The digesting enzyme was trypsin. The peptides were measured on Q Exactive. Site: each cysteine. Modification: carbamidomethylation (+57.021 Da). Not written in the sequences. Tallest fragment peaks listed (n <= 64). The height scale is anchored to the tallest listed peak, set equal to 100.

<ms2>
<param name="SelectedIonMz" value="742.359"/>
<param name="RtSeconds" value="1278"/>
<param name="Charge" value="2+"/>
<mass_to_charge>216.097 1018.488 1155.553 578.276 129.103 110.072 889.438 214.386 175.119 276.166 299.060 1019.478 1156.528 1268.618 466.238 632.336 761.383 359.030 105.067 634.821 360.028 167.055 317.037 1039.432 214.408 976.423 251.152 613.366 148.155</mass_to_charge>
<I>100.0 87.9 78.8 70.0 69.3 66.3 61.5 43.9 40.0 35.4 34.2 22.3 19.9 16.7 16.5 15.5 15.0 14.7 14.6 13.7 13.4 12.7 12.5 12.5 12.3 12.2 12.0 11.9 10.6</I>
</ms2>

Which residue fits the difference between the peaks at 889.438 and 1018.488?
Observed 129.050, residue mass 129.043, matched to glutamate (E).

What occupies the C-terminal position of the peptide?
Arginine [R].

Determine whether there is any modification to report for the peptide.
The answer is no.

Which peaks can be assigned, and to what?
175.119 is y1; 276.166 is y2; 632.336 is y5; 761.383 is y6; 889.438 is y7; 1018.488 is y8; 1155.553 is y9; 578.276 is y9²⁺; 1268.618 is y10; 634.821 is y10²⁺; 216.097 is b2; 466.238 is b4; 251.152 is IH internal; 110.072 is H immonium

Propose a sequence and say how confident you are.
SQIHEQELNETR
Assignment confidence: very high, 99%

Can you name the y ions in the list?
y1, y2, y5, y6, y7, y8, y9 and y10.

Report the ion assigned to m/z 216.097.
Identity of m/z 216.097: b2 - the first 2 residues (SQ), charge 1+.

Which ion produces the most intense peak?
The ion observed at m/z 216.097 is b2. It represents the first 2 residues (SQ), charge 1+.